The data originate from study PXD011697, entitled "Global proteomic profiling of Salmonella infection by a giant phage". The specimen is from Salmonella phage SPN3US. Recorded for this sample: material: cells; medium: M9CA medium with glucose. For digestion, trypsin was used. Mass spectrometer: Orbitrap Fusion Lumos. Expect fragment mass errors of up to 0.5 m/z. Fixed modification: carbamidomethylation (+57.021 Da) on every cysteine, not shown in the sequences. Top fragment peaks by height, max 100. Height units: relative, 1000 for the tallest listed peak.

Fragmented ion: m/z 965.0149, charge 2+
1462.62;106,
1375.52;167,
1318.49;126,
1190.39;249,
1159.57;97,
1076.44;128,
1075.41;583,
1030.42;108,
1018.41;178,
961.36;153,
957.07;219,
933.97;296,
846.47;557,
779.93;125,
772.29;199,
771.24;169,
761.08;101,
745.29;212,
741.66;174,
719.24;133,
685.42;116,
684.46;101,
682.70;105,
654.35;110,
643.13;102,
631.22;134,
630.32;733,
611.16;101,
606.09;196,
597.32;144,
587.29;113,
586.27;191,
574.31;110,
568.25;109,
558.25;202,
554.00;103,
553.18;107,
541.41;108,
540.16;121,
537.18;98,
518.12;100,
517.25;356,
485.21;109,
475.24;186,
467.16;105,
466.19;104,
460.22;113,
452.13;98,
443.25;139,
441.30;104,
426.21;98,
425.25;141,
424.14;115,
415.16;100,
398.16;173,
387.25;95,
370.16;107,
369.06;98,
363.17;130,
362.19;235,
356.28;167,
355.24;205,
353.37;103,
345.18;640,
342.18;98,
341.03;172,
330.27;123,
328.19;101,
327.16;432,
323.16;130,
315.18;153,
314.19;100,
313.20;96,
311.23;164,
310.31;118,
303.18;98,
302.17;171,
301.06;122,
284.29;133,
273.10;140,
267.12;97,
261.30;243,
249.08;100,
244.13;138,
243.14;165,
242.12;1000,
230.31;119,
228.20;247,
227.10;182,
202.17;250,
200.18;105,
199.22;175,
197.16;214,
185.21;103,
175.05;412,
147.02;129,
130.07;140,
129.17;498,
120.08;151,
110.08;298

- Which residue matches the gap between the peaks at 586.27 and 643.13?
  The observed gap, 56.86, agrees with the residue mass of glycine (G), 57.02.

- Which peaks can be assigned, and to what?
  147.02 = y1 +K, 362.19 = y3 +TN, 475.24 = y4 +L, 586.27 = b5, 643.13 = b6 +G, 771.24 = b7 +K, 129.17 = y1-H2O, 345.18 = y3-NH3, 302.17 = b3-H2O, 568.25 = b5-H2O, 558.25 = a5, 110.08 = H immonium, 120.08 = F immonium

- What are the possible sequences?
  1. ATFEHGKPTQLLMLTNK - 0.99

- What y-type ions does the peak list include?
  y1, y3 and y4.

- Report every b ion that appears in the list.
  b5, b6 and b7.